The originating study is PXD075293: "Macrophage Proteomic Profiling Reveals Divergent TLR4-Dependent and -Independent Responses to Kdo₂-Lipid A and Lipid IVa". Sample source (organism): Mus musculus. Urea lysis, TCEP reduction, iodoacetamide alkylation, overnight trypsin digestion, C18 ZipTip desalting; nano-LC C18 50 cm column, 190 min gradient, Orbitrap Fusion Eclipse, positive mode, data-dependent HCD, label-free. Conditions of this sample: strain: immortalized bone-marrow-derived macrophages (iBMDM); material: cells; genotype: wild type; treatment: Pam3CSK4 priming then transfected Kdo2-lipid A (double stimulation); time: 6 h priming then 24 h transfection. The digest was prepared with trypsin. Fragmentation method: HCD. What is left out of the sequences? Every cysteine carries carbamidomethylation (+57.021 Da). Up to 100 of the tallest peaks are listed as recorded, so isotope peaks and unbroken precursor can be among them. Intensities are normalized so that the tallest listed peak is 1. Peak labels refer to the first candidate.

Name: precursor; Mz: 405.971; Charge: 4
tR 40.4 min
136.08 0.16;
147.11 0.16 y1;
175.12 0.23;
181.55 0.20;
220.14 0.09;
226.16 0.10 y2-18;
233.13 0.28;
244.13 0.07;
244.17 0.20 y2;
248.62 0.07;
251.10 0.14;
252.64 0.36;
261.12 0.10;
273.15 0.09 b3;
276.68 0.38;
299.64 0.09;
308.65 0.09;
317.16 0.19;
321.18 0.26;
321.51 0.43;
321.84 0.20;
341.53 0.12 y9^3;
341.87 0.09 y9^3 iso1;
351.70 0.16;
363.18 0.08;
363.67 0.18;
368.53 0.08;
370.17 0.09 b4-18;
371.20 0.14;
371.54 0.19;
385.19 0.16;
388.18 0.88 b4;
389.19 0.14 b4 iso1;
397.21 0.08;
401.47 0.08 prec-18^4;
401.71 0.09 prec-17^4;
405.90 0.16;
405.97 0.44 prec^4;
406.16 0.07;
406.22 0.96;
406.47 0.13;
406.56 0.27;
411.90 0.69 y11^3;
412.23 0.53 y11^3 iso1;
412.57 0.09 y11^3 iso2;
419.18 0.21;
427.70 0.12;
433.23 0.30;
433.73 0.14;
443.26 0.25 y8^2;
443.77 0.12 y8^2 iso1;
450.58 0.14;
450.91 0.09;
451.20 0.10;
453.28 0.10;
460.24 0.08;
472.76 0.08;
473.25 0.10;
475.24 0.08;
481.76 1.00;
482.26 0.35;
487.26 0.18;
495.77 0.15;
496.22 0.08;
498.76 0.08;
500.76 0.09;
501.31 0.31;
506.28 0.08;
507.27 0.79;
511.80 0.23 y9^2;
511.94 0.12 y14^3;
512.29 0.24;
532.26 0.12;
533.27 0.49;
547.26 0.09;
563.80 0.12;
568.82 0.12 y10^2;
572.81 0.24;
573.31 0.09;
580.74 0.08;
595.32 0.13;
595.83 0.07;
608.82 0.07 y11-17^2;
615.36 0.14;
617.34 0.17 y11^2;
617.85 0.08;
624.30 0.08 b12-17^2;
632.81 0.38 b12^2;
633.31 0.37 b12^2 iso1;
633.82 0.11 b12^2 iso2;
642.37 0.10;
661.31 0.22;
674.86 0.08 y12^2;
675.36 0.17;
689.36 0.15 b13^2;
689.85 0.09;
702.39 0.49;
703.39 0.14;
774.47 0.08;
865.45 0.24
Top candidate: SGKDPNHFRPAGLPK
Confidence: 99%
Alternatives: none
Elemental formula: C72H113N23O20 | Calculated mass: 1619.8532 Da | Matched intensity: 30% | Bond coverage: 9 of 14 | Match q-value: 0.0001 | Protein match: Serum amyloid A-3 protein (Saa3, P04918) | Protein positions: 106-120 | Observed mass: 1619.855 Da | Residues whose order the peaks leave open: G2-K3, F8-G12